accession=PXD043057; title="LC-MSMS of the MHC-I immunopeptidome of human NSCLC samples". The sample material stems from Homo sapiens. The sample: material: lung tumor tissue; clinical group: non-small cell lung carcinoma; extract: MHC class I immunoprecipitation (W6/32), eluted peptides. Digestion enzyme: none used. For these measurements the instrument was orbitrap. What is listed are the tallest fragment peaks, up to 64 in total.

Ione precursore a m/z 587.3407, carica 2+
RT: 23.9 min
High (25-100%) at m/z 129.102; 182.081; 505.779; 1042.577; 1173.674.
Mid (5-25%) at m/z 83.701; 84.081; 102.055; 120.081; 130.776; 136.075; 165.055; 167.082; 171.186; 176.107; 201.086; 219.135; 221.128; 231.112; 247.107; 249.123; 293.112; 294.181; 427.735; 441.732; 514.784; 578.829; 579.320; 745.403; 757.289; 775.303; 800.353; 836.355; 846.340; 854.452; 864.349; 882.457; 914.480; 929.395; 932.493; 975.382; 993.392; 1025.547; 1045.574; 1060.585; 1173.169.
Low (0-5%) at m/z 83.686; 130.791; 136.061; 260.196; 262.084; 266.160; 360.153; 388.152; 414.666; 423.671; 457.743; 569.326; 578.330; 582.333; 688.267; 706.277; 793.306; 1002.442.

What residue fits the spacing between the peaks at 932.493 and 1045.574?
Delta = 113.081; match: leucine or isoleucine (L/I) (residue mass 113.084).

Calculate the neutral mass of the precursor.
1172.667 Da [(m/z − 1.00728) × 2].

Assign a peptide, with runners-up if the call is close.
* KLYERSHKL [0.98]

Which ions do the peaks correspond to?
  84.081 K-NH3 immonium
  102.055 E immonium
  136.075 Y immonium
  260.196 y2
  457.743 b7^2
  578.330 precursor-H2O^2
  578.829 precursor-NH3^2
  914.480 b7
  932.493 y7
  1025.547 b8-NH3
  1042.577 b8
  1045.574 y8
  1173.674 precursor

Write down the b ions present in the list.
b7 and b8.

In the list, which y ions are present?
y2, y7 and y8.

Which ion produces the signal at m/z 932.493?
The peak at m/z 932.493 is assigned to y7, which represents the last 7 residues (YERSHKL), charge 1+.

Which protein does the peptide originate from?
Tight junction protein 1 (TJP1, Q07157), residues 753 to 761.